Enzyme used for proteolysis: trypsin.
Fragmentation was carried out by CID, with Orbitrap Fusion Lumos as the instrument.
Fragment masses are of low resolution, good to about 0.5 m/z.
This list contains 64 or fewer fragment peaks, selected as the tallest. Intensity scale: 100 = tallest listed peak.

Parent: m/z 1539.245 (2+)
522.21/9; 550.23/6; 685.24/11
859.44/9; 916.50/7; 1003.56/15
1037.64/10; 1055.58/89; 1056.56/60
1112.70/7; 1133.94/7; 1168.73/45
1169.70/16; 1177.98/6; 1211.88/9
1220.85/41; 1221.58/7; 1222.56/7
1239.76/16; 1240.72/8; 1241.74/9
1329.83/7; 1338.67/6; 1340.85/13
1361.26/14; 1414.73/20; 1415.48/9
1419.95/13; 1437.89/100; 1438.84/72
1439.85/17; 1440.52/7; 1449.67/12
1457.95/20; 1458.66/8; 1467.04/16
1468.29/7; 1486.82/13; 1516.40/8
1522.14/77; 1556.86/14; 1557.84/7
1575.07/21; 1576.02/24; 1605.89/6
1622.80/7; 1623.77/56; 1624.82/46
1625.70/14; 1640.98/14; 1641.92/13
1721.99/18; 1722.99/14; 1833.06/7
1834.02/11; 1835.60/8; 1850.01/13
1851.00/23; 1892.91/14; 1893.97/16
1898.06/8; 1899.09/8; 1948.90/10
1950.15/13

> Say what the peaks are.
* 859.44 = y(7)
* 1055.58 = y(9)
* 1168.73 = y(10)
* 1239.76 = y(11)
* 1340.85 = y(12)
* 1437.89 = y(13)
* 1575.07 = y(14)
* 1721.99 = y(15)
* 1850.01 = y(16)
* 1220.85 = y(21)²⁺
* 1329.83 = y(23)²⁺
* 1640.98 = b(14)
* 1037.64 = y(9)-H2O
* 1556.86 = y(14)-H2O
* 1833.06 = y(16)-NH3
* 916.50 = y(16)-H2O²⁺
* 1211.88 = y(21)-H2O²⁺
* 550.23 = b(5)-NH3
* 1112.70 = b(10)-NH3
* 1338.67 = b(12)-H2O
* 1486.82 = b(13)-NH3
* 1622.80 = b(14)-H2O
* 1623.77 = b(14)-NH3
* 1892.91 = b(17)-NH3
* 1056.56 = y(9) 13C
* 1169.70 = y(10) 13C
* 1240.72 = y(11) 13C
* 1438.84 = y(13) 13C
* 1576.02 = y(14) 13C
* 1624.82 = b(14)-NH3 13C
* 1641.92 = b(14) 13C
* 1722.99 = y(15) 13C
* 1893.97 = b(17)-NH3 13C

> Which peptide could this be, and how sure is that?
QGAYFASPC(cam)FVQFHPTALPVSSHWQSK
How sure: secure, 99%